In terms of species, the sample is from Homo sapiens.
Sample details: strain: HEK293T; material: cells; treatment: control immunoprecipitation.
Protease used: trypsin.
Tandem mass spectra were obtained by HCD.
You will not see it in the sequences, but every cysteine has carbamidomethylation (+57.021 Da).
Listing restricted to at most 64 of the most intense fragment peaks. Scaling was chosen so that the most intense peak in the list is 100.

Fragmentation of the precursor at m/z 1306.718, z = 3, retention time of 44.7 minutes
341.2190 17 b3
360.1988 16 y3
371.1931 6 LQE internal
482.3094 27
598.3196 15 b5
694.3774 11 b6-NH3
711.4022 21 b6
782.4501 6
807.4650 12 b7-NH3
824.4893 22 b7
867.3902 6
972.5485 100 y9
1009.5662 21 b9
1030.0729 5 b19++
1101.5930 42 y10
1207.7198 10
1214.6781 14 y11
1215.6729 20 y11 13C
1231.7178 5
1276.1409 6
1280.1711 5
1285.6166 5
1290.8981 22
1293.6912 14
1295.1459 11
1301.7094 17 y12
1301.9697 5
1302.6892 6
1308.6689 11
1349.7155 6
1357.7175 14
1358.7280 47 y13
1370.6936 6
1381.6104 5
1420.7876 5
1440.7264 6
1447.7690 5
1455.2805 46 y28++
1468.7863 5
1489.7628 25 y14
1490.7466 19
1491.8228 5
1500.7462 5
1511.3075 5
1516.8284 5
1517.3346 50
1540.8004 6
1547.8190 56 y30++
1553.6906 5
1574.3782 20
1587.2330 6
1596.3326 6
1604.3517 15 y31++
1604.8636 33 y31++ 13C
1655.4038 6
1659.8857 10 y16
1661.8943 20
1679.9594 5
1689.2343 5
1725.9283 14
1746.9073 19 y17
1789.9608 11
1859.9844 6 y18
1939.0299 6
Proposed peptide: NILQELLGQPVQRPASSNLLSGLMGSLEPTTSLLGQR - 0.90
Modifications: none
Theoretical neutral mass: 3917.1044 Da
Matched intensity: 60%
Bond coverage: 15 of 36
Source protein: Eukaryotic translation initiation factor 4E transporter (EIF4ENIF1, Q9NRA8)
Organism: Homo sapiens
Neutral mass: 3917.132 Da
Residues whose order the peaks leave open: N1-L3, Q4-E5, G8-Q9, P10-L19, G22-L23, P29-L34, G35-R37